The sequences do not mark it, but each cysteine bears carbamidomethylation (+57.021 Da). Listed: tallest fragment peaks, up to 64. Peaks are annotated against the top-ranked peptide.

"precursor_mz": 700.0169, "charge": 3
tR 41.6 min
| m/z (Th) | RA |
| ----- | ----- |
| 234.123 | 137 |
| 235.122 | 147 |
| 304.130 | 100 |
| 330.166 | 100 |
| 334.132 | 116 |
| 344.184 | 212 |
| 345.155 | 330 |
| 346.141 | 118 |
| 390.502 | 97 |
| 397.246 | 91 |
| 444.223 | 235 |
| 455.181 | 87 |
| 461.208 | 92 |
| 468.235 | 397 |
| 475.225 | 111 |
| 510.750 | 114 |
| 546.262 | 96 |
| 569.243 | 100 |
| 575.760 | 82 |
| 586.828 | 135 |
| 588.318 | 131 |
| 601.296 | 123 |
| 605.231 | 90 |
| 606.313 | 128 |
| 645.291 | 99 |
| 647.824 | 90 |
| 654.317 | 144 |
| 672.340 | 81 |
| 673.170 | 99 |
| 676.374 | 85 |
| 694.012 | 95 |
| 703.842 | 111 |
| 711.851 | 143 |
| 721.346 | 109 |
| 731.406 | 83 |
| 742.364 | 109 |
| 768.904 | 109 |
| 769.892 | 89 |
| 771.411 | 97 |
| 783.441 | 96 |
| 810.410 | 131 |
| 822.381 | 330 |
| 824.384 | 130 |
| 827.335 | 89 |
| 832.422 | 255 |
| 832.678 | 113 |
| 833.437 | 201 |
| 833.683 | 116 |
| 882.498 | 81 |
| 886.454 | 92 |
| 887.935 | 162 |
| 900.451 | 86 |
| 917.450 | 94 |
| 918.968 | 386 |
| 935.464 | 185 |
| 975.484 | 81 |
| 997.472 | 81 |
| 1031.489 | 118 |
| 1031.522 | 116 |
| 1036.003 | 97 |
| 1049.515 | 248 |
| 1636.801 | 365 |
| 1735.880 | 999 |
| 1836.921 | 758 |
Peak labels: y5 (606.313); y6 (721.346); y7 (822.381); y8 (935.464); y8 2+ (468.235); y12 2+ (711.851); y14 (1636.801); y15 (1735.880); y16 (1836.921); y16 2+ (918.968); b6 (676.374); b9 (1049.515); y8-H2O (917.450); y9-H2O (1031.489); y14-NH3 2+ (810.410); b3-H2O (345.155); b3-NH3 (346.141); b4-H2O (444.223); b5-NH3 (546.262); b9-H2O (1031.522); a2 (234.123); p-H2O 3+ (694.012); int LTD (330.166); int TLE (344.184); int TLEM (475.225)
Proposed peptides: {"NFTVTLEMINLTDEKDSK": "confident, 99%"}
Modified residues: none; Mass error: -0.5 ppm; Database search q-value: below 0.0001; Protein's organism: Caulobacter vibrioides; Precursor neutral mass: 2097.029 Da; Order not shown by the fragments: N1-F2, T5-L6, E7-I9, E14-K18

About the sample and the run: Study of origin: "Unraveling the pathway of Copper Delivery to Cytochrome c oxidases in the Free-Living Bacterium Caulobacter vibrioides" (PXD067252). Origin (species): Caulobacter vibrioides NA1000. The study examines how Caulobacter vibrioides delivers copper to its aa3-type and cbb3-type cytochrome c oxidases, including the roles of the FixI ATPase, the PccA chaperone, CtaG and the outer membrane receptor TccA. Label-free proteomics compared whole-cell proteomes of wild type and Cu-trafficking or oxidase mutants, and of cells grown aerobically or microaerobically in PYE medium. Conditions of this sample: strain: NA1000; material: whole cells. Proteolytic enzyme: trypsin. The measurements were made on timsTOF Pro.